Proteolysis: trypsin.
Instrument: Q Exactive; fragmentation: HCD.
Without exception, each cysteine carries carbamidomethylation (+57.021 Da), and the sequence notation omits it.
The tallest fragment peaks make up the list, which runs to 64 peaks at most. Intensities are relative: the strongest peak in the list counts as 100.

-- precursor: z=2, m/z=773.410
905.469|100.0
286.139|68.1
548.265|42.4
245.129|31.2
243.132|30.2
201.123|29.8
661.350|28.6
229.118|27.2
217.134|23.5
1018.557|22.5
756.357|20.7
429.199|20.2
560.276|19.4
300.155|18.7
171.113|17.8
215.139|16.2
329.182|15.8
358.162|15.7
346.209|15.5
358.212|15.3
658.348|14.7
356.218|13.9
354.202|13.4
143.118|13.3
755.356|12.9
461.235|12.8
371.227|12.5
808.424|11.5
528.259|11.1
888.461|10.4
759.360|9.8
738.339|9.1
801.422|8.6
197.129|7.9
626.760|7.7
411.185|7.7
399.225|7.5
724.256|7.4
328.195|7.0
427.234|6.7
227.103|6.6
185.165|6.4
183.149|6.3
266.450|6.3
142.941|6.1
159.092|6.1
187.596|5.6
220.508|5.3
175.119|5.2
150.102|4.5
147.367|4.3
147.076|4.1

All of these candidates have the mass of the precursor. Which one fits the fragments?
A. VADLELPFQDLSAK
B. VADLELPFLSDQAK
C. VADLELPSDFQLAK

VADLELPFLSDQAK, listed as B.

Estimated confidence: 99%
Identified fragments:
* 143.118 = a(2)
* 171.113 = b(2)
* 201.123 = y(2)-NH3
* 215.139 = int LE-CO
* 217.134 = int PF-CO
* 229.118 = int DL
* 243.132 = int LE
* 245.129 = int PF
* 286.139 = b(3)
* 300.155 = int ADL
* 328.195 = y(3)-H2O
* 329.182 = y(3)-NH3
* 346.209 = y(3)
* 356.218 = int LEL
* 358.162 = int DLE
* 358.212 = int LPF
* 371.227 = a(4)
* 399.225 = b(4)
* 429.199 = int ADLE
* 461.235 = y(4)
* 528.259 = b(5)
* 548.265 = y(5)
* 661.350 = y(6)
* 808.424 = y(7)
* 905.469 = y(8)
* 1018.557 = y(9)